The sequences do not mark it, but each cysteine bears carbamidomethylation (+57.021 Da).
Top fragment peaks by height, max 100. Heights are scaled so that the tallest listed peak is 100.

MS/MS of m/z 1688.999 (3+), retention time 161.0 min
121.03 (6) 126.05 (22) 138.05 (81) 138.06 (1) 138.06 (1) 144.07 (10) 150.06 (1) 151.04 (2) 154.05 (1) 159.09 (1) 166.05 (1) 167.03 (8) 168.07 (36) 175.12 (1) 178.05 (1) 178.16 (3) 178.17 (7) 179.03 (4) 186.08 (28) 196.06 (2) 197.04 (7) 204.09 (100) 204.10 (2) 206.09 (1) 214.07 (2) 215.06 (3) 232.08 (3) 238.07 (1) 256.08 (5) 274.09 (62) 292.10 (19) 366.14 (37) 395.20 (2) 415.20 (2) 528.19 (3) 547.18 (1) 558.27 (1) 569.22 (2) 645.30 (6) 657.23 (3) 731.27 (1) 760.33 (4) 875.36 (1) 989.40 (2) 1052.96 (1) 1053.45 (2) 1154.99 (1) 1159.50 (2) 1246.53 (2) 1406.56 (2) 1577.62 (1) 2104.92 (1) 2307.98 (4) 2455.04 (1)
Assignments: 175.12 y1 +R; 395.20 y3 +GY; 558.27 y4 +Y; 645.30 y5 +S; 760.33 y6 +D; 875.36 y7 +D; 989.40 y8 +N; 1159.50 y10 +GL; 1246.53 y11 +S; 1406.56 y12 +C; 1577.62 y14 +GN; 415.20 b3 +LDW; 138.05 oxonium HexNAc fragment; 144.07 oxonium HexNAc fragment; 168.07 oxonium HexNAc-2H2O; 186.08 oxonium HexNAc-H2O; 204.09 oxonium HexNAc; 274.09 oxonium NeuAc-H2O; 292.10 oxonium NeuAc; 366.14 oxonium HexHexNAc; 528.19 oxonium Hex2HexNAc; 657.23 oxonium HexHexNAcNeuAc; 1052.96 Y0^2+; 2104.92 Y0; 2307.98 Y1; 159.09 immonium W; 1053.45 Y0^2+ 13C
Candidate sequences:
#1 LDWLGNCSGLNDDSYGYR, glycosylated (about 2960 Da of glycan, composition uncertain)	0.90
Neutral mass: 5063.975 Da

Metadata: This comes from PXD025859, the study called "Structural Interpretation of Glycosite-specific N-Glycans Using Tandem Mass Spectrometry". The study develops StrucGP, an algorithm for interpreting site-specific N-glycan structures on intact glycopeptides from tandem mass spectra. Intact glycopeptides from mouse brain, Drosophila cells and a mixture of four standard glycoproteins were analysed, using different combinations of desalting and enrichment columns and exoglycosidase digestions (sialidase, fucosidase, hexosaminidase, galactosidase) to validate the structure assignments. enzyme=trypsin. Fragmentation was carried out by HCD, with Orbitrap Fusion Lumos as the instrument.